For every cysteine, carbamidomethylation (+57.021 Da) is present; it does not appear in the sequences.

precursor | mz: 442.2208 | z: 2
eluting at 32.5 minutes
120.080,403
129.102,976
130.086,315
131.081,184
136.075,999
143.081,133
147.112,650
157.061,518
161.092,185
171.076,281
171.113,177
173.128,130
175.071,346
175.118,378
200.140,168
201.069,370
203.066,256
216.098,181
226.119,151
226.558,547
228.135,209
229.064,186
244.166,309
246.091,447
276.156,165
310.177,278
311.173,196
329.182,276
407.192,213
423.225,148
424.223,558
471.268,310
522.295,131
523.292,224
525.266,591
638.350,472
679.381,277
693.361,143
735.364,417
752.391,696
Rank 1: MNLTNYK [0.99]
Mods: none | Chemical formula: C38H62N10O12S | Calculated mass: 882.4269 Da | Precursor error: +0.1 ppm | Protein: glutamate formimidoyltransferase (ftcD, A0ABX5QQN5) | Residues: 230-236 | Protein's organism: Fervidobacterium changbaicum | Specificity: one end was not made by the enzyme | Order not shown by the fragments: none
Ion assignments: 136.075 = immonium Y, 129.102 = y1-H2O, 752.391 = y6, 147.112 = y1, 525.266 = y4, 424.223 = y3, 638.350 = y5, 246.091 = b2, 735.364 = y6-NH3, 130.086 = y1-NH3, 310.177 = y2, 329.182 = int(NLT), 407.192 = y3-NH3, 228.135 = int(NL), 311.173 = int(NLT-H2O), 229.064 = b2-NH3, 216.098 = int(TN), 200.140 = int(NL-CO)

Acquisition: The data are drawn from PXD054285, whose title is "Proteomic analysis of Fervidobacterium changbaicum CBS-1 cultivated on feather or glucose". Origin (species): Fervidobacterium changbaicum. For digestion, trypsin was used. The data come from Orbitrap Exploris 480.